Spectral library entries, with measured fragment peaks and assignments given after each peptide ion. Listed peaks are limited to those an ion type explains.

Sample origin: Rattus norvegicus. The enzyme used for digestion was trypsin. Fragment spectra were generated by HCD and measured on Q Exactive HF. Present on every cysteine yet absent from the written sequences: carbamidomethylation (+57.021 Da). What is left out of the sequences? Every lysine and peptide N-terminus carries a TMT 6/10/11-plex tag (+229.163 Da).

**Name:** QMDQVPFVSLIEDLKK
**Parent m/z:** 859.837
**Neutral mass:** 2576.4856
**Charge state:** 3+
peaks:
120.081 | 17 (F immonium)
230.171 | 48 (cleaved tag)
358.229 | 15 (b1+)
376.276 | 100 (y1+)
423.815 | 46 (y3++)
481.328 | 12 (y4++)
545.850 | 11 (y5++)
604.296 | 34 (b3+)
732.353 | 27 (b4+)
733.537 | 10 (y2+)
831.426 | 65 (b5+)
846.619 | 11 (y3+)
854.162 | 14 (p-NH3+++)
874.050 | 33 (y11++)
923.584 | 8 (y12++)
961.646 | 10 (y4+)
987.606 | 12 (y13++)
1090.674 | 20 (y5+)
1101.616 | 9 (b15++)
1174.627 | 11 (b8+)
1203.766 | 14 (y6+)
1403.883 | 9 (y8+)
Estimated confidence: 0.99